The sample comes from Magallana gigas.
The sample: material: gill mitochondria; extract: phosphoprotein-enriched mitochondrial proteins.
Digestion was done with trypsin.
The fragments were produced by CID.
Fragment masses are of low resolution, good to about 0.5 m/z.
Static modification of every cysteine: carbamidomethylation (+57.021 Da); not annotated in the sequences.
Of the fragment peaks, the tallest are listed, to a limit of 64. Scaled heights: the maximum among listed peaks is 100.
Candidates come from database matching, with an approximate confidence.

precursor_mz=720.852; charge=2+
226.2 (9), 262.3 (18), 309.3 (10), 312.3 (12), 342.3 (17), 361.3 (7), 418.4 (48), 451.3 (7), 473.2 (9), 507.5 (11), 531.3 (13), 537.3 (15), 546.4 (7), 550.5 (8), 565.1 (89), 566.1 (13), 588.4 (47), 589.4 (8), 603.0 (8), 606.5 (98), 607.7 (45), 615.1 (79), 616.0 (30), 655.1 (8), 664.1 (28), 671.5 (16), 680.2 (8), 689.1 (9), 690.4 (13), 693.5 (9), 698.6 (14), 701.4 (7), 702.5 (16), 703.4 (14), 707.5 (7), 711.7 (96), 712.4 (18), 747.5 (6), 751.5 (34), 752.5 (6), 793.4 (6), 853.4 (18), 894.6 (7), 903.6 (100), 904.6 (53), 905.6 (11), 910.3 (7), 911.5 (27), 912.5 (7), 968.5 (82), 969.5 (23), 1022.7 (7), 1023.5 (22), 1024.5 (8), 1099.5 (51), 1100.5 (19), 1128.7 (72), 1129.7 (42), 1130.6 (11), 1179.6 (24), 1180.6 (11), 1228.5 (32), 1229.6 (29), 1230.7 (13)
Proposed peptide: VLEMGCYGLGVSR
Confidence: almost certain, 99%
Close rivals: none found
Mods: only the fixed ones | Chemical formula: C61H101N17O19S2 | Calculated monoisotopic mass: 1439.6901 Da | Share of listed intensity explained: 49% | Backbone bonds with an ion: 11 of 12 | Measured neutral mass: 1439.689 Da | Order not shown by the fragments: S12-R13
Explained peaks: y2 at 262.3, b3 at 342.3, y3 at 361.3, y4 at 418.4, b4 at 473.2, y5 at 531.3, y10²⁺ at 550.5, y6 at 588.4, y6+i at 589.4, y11²⁺ at 615.1, y12²⁺ at 671.5, b6 at 690.4, p-H2O²⁺ at 711.7, y7 at 751.5, y7+i at 752.5, b7 at 853.4, y8-NH3 at 894.6, b8 at 910.3, y8 at 911.5, y8+i at 912.5, y9 at 968.5, y9+i at 969.5, b9 at 1023.5, b9+i at 1024.5, y10 at 1099.5, y10+i at 1100.5, b11 at 1179.6, b11+i at 1180.6, y11 at 1228.5, y11+i at 1229.6